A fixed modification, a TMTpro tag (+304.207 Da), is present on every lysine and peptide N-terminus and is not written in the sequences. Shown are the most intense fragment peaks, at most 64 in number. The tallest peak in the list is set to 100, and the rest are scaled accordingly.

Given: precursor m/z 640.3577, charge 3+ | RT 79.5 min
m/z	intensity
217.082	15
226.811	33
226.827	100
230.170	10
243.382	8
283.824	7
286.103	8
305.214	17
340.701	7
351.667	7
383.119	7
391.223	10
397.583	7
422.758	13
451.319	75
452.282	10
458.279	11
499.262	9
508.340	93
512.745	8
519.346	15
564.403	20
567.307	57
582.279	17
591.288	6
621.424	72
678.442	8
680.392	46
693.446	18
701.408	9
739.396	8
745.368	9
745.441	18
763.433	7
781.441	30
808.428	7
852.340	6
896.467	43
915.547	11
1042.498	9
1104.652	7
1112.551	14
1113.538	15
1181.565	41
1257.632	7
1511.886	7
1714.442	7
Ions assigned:
internal TD: 217.08
intact tag: 305.21
y(1): 451.32
b(1): 452.28
y(2): 508.34
b(2): 567.31
y(3): 621.42
b(3): 680.39
b(4)-H2O: 763.43
b(4): 781.44
b(5): 896.47
b(8)-H2O: 1181.57
Hits:
* FDITDTDSVLGK, probability 0.99
Mods: only the fixed ones; Chemical formula: C73[13C]14H141N15[15N]4O28; Error: -1.7 ppm; Share of listed intensity explained: 52%; Neutral mass: 1918.051 Da; Residues the ladder does not order: T6-V9

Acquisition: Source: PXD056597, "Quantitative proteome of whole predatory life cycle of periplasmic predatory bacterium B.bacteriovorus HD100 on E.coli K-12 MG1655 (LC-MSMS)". Source organism: Bdellovibrio bacteriovorus HD100. Sample details: strain: HD100 and K-12 MG1655; material: cell pellet; genotype: wild type; medium: Ca/HEPES buffer. The proteins were cleaved with trypsin. These spectra were measured on Orbitrap Fusion Lumos.